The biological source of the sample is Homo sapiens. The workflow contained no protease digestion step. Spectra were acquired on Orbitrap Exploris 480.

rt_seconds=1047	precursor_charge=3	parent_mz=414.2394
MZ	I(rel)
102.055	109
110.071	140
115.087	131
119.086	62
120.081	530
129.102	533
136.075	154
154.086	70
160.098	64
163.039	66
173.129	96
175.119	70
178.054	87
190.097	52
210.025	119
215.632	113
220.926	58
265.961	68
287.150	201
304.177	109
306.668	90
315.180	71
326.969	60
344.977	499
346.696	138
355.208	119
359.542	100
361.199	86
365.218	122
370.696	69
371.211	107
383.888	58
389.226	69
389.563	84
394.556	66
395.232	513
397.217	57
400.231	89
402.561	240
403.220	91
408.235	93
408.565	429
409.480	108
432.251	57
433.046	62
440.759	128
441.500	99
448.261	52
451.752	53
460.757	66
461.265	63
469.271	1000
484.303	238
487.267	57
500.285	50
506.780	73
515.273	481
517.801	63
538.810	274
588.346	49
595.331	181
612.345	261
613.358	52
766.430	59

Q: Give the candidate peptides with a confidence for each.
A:
1. FRGPGPQLRRG (99%)

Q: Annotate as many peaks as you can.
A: 469.271 -> y9++ | 120.081 -> F immonium | 515.273 -> b5 | 408.565 -> precursor-NH3+++ | 538.810 -> y10-NH3++ | 484.303 -> y4-NH3 | 287.150 -> b2-NH3 | 440.759 -> y8++ | 365.218 -> y10+++ | 355.208 -> y6-NH3++ | 304.177 -> b2 | 371.211 -> y3-NH3 | 408.235 -> precursor-H2O+++ | 306.668 -> b6++ | 361.199 -> b3 | 370.696 -> b7++ | 460.757 -> y9-NH3++ | 766.430 -> y7-NH3 | 432.251 -> y8-NH3++